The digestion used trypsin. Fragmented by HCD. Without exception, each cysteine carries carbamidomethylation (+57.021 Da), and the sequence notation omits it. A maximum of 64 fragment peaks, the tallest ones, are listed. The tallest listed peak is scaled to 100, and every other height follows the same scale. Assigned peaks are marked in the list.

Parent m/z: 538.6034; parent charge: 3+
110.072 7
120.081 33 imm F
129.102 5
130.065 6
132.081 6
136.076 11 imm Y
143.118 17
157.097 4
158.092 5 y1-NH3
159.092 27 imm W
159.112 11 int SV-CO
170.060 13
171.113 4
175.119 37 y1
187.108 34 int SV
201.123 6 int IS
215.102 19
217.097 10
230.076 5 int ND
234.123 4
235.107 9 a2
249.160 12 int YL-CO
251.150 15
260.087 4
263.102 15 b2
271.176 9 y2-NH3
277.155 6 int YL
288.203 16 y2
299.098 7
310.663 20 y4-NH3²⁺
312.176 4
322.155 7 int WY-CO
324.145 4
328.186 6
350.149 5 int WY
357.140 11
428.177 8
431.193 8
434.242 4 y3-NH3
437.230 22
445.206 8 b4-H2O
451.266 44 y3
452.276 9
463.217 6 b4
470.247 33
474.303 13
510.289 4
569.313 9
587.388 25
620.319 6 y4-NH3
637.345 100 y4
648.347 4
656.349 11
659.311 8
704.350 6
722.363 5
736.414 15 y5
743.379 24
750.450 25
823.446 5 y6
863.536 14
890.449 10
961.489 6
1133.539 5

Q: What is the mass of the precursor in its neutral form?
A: Mass (neutral) 1612.788 Da, computed as (m/z − 1.00728) × 3.

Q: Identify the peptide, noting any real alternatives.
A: {"FDISVNDSVWYLR": 0.99}

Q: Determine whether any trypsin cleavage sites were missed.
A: No missed cleavages.

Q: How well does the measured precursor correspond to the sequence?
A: Calculated m/z 538.6035 implies an error of -0.1 ppm.